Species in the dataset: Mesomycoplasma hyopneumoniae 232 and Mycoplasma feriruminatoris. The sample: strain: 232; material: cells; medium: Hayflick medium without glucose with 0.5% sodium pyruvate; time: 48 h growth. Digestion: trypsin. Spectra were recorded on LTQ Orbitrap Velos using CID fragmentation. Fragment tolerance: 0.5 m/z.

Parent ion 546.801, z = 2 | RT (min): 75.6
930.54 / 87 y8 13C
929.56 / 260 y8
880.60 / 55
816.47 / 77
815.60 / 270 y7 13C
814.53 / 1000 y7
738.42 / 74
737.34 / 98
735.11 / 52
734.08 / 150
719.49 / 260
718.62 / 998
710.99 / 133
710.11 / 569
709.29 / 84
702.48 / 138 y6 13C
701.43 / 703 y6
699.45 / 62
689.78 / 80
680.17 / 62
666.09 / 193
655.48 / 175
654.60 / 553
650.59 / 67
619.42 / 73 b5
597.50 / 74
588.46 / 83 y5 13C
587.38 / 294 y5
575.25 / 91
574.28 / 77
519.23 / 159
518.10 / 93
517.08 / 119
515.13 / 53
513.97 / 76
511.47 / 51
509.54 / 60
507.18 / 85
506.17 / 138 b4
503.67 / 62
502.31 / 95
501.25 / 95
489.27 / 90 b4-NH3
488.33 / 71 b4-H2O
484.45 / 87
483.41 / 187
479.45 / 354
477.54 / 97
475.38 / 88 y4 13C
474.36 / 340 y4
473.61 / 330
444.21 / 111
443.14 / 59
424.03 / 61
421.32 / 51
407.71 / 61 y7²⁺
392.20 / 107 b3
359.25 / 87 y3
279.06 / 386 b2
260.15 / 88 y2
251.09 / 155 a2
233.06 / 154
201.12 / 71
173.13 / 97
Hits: {"YDLNIDVIK": 0.99}
Modified residues: none | Calculated monoisotopic mass: 1091.5863 Da | Intensity explained: 41% | Backbone bonds with an ion: 7 of 8 | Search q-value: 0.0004 | Protein match: Uncharacterized protein (mhp619, Q5ZZT8) | Organism: Mesomycoplasma hyopneumoniae | Stretches of unproven order: I8-K9